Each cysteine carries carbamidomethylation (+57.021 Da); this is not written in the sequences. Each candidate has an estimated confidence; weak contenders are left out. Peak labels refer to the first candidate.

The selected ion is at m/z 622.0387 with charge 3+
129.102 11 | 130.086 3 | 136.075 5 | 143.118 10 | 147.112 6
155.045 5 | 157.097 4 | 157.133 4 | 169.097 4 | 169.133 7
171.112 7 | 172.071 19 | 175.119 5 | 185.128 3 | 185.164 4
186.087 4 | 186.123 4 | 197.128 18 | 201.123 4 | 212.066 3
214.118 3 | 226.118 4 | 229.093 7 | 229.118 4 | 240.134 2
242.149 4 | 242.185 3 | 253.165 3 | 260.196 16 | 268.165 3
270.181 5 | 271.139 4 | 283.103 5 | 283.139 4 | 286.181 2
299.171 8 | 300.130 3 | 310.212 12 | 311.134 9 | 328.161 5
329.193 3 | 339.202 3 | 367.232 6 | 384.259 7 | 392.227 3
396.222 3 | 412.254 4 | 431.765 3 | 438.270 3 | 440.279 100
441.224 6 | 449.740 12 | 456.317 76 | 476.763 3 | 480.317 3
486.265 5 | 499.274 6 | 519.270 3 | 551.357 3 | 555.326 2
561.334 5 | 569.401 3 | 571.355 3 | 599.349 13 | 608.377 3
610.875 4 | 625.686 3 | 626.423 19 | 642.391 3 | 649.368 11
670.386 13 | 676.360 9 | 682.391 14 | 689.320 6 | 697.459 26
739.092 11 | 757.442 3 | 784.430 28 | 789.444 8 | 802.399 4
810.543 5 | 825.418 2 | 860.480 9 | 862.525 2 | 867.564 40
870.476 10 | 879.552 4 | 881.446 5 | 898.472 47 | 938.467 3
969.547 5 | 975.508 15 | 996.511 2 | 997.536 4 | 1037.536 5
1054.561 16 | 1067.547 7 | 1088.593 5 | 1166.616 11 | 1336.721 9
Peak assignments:
147.112 → y1+ +K
260.196 → y2+ +I
456.317 → y4+ +PV
569.401 → y5+ +I
626.423 → y6+ +G
697.459 → y7+ +A
810.543 → y8+ +L
867.564 → y9+ +G
486.265 → b4+
599.349 → b5+ +I
670.386 → b6+ +A
784.430 → b7+ +N
898.472 → b8+ +N
449.740 → b8++
997.536 → b9+ +V
499.274 → b9++
1054.561 → b10+ +G
129.102 → y1-H2O+
130.086 → y1-NH3+
242.185 → y2-H2O+
789.444 → y16-NH3++
253.165 → b2-NH3+
881.446 → b8-NH3+
441.224 → b8-NH3++
1037.536 → b10-NH3+
519.270 → b10-NH3++
571.355 → a5+
642.391 → a6+
870.476 → a8+
969.547 → a9+
143.118 → int. GL-CO
157.097 → int. VG
157.133 → int. IA-CO
169.133 → int. PV-CO
171.112 → int. GL
185.128 → int. IA
186.087 → int. AN
186.123 → int. NV-CO
197.128 → int. PV
214.118 → int. NV
229.093 → int. NN
242.149 → int. GLA
268.165 → int. GIP
270.181 → int. VGL
271.139 → int. NVG
299.171 → int. IAN
300.130 → int. ANN
310.212 → int. IPV
328.161 → int. NNV
339.202 → int. AGIP
367.232 → int. GIPV
Proposed sequence: IRDTIANNVGLAGIPVIK - firm, 99%
Modified residues: none
Theoretical neutral mass: 1863.0942 Da
Precursor error: +0.0 ppm
Source protein: SpoVR family protein (Cthe_1203, A3DEQ6)
Taxon: Acetivibrio thermocellus
Residues whose order the peaks leave open: I1-T4, P15-V16

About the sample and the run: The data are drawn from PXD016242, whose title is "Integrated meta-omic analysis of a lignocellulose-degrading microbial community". Conditions of this sample: organism: SEM1b microbial consortium (Ruminiclostridium thermocellum, Coprothermobacter proteolyticus, Methanothermobacter thermautotrophicus and others); material: cells from culture; medium: spruce cellulose medium; time: 18 h. Enzymatic digestion was performed using trypsin. The peptide ions were fragmented by HCD; the mass spectrometer was Q Exactive.